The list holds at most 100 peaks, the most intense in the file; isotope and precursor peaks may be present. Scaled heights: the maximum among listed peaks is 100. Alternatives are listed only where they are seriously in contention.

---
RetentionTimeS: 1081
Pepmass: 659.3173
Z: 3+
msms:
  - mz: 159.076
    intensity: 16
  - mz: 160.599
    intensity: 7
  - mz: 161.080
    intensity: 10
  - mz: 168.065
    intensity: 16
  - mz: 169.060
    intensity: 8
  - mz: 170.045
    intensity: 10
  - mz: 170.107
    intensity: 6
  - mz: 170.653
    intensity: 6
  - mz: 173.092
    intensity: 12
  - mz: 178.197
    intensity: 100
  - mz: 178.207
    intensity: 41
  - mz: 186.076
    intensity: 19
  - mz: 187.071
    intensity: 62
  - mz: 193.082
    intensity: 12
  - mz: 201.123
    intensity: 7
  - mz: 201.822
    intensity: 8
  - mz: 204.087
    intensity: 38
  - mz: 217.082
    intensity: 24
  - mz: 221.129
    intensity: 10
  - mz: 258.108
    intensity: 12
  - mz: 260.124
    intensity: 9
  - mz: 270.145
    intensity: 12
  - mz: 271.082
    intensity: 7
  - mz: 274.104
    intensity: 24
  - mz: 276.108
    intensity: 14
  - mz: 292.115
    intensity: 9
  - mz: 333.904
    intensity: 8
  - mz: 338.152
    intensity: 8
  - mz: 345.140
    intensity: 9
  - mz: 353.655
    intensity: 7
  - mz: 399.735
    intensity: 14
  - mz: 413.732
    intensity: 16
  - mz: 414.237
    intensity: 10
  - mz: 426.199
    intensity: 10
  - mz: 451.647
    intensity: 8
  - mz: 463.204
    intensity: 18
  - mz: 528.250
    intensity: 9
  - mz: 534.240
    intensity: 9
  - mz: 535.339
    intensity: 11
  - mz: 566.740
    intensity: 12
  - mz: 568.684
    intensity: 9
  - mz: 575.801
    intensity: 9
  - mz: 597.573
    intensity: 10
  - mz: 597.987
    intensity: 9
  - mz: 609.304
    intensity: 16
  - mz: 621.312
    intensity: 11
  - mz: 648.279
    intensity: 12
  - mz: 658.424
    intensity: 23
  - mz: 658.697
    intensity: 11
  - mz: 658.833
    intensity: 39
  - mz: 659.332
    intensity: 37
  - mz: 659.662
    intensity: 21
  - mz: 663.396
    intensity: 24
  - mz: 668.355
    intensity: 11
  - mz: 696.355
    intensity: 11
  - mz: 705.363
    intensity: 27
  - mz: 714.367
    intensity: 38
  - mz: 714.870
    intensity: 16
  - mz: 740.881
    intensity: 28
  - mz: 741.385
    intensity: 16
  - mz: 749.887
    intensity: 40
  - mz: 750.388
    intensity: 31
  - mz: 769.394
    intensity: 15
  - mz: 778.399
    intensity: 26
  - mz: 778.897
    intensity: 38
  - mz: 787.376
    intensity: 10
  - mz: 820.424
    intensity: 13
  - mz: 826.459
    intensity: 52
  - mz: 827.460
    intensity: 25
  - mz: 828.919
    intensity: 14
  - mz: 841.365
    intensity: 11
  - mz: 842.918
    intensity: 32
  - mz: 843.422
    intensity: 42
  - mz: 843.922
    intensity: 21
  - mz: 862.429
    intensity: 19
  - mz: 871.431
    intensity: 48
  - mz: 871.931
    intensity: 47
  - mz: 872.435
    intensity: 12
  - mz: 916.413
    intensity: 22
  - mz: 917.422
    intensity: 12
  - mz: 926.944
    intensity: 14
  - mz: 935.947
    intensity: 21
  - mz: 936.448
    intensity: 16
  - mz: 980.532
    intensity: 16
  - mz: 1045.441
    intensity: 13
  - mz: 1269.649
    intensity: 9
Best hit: KAVHVGAYPGSTTGTAGEGES (prob. 99%)
Molecular formula: C83H130N24O32
Calculated monoisotopic mass: 1974.9283 Da
Protein: Uncharacterized protein (LOC112281545, A9TQB2)
Organism: Physcomitrium patens
Neutral mass: 1974.930 Da
Assigned peaks:
| m/z | ion |
|---|---|
| 217.082 | y2-H2O |
| 258.108 | internal AGE |
| 260.124 | internal TTG |
| 274.104 | y3-H2O |
| 292.115 | y3 |
| 413.732 | b8²⁺ |
| 414.237 | b8²⁺ M+1 |
| 535.339 | b5 |
| 575.801 | b12-H2O²⁺ |
| 663.396 | b7 |
| 705.363 | b15-H2O²⁺ |
| 714.367 | b15²⁺ |
| 714.870 | b15²⁺ M+1 |
| 740.881 | b16-H2O²⁺ |
| 741.385 | b16-H2O²⁺ M+1 |
| 749.887 | b16²⁺ |
| 750.388 | b16²⁺ M+1 |
| 769.394 | b17-H2O²⁺ |
| 778.399 | b17²⁺ |
| 778.897 | b17²⁺ M+1 |
| 826.459 | b8 |
| 827.460 | b8 M+1 |
| 842.918 | b18²⁺ |
| 843.422 | b18²⁺ M+1 |
| 843.922 | b18²⁺ M+2 |
| 862.429 | b19-H2O²⁺ |
| 871.431 | b19²⁺ |
| 871.931 | b19²⁺ M+1 |
| 872.435 | b19²⁺ M+2 |
| 926.944 | b20-H2O²⁺ |
| 935.947 | b20²⁺ |
| 936.448 | b20²⁺ M+1 |
| 980.532 | b10 |
| 1269.649 | b13 |

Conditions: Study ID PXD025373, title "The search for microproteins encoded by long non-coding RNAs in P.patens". The biological material was derived from Physcomitrium patens. Peptidomic mass spectrometry of the moss Physcomitrella patens was used to validate translation of small open reading frames predicted in long non-coding RNAs. Experimental condition: material: gametophore; extract: endogenous peptides. Protease treatment was omitted before the peptides were measured. Data were collected with HCD fragmentation on Q Exactive HF.